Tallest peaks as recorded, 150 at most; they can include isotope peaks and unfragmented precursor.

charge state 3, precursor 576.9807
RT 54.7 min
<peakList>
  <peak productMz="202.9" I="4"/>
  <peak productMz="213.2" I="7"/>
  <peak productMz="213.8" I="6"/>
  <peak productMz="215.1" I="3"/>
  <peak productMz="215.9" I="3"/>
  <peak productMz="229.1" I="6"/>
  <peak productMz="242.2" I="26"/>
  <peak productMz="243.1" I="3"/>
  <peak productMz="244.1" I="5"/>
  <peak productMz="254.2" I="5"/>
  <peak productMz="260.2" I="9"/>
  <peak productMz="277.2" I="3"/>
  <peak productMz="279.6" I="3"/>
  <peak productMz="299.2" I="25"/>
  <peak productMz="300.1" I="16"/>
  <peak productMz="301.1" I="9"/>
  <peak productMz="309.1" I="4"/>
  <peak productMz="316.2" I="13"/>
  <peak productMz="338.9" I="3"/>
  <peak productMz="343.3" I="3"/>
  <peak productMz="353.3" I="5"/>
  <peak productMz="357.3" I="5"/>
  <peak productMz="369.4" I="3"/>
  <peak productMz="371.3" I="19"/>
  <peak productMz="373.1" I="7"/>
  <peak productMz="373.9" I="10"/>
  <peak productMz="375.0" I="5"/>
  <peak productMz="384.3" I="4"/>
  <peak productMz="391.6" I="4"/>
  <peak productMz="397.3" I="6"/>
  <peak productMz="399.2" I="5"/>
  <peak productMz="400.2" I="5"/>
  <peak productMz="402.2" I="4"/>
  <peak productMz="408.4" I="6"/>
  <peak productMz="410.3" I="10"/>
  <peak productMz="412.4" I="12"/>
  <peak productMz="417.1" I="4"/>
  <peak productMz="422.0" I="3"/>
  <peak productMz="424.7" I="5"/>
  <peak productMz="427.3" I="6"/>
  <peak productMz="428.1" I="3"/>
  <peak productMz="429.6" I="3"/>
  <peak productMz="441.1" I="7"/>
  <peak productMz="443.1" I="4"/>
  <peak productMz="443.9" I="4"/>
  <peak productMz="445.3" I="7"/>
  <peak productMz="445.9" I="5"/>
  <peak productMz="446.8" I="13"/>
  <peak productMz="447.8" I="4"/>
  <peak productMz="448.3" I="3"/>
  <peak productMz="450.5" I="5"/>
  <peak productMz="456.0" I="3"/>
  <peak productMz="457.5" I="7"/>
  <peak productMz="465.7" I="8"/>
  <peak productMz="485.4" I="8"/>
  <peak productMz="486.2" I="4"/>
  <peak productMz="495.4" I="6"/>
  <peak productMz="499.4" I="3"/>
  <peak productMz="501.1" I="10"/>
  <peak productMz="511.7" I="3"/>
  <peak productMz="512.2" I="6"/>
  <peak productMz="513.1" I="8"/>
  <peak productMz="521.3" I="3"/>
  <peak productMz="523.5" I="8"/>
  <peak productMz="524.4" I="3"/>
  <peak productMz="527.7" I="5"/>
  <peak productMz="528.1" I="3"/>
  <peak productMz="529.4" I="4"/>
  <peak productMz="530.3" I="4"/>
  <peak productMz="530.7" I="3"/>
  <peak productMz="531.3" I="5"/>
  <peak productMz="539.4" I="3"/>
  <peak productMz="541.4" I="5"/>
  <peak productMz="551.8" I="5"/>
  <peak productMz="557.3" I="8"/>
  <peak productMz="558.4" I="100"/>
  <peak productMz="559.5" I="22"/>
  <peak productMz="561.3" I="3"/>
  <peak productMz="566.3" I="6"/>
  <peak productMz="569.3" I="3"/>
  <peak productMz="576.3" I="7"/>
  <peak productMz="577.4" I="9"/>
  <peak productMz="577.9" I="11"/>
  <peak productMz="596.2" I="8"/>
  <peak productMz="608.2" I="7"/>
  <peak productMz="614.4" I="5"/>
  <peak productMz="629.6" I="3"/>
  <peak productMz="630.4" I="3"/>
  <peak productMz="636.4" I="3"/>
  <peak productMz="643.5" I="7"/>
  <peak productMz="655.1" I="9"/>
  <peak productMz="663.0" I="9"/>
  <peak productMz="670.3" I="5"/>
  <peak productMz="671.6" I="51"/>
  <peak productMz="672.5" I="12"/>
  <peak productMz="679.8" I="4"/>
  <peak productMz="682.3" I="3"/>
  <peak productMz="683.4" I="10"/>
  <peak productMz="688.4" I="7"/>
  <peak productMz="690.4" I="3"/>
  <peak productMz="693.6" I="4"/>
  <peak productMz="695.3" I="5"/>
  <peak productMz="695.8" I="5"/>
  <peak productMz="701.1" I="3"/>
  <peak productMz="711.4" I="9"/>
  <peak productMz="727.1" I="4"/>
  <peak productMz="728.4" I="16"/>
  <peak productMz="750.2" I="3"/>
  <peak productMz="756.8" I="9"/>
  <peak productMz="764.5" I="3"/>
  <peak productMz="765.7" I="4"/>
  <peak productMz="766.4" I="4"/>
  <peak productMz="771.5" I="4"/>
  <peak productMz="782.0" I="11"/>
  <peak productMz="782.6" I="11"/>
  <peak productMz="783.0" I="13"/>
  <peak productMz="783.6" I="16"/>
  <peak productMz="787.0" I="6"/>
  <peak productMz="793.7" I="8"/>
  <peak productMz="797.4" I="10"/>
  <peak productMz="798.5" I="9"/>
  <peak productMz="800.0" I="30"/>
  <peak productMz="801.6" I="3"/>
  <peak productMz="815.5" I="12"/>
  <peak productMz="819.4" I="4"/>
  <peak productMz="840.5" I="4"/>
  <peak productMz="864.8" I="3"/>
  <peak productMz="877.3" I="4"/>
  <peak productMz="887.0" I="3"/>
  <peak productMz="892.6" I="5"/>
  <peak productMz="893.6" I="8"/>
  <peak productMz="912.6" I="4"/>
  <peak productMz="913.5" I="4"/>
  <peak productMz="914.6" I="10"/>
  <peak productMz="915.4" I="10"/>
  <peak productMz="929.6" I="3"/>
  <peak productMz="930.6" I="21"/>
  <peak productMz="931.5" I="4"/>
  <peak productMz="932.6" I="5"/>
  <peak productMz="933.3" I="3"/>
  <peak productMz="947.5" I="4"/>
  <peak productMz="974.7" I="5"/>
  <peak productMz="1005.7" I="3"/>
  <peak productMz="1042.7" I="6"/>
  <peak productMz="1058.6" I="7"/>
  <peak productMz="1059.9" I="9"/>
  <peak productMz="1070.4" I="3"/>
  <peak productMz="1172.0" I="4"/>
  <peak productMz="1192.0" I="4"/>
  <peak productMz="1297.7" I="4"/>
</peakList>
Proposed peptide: KLEWGNSDQLGQILK
Certainty: confident, 99%
Also possible: none close
Modified residues: none; Elemental formula: C77H125N21O24; Calculated monoisotopic mass: 1727.9206 Da; Precursor error: -0.2 ppm; Explained intensity: 32%; Neutral mass: 1727.920 Da; Order taken from the database: K1-E3, G11-I13, L14-K15
Peak labels: y2 260.2 | y5 558.4 | y6 671.6 | y8 914.6 | b3 371.3 | b4 557.3 | b5 614.4 | b6 728.4 | b7 815.5 | b8 930.6 | b8 2+ 465.7 | b9 1058.6 | b6-NH3 711.4 | b7-H2O 797.4 | b14-H2O 2+ 783.0 | b2 or y2-H2O 242.2 | y5 M+1 559.5 | y6 M+1 672.5 | b8 M+1 931.5

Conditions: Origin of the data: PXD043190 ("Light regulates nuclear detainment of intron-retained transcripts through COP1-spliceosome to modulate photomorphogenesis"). This one is from Arabidopsis thaliana. Sample details: genotype: DCS4 overexpression (Flag tag); treatment: immunoprecipitation bait DCS4 (Flag tag). The protein sample was treated with trypsin for digestion. The mass spectrometer used was Orbitrap Fusion, with HCD as the fragmentation method. Fragment masses are of low resolution, good to about 0.5 m/z.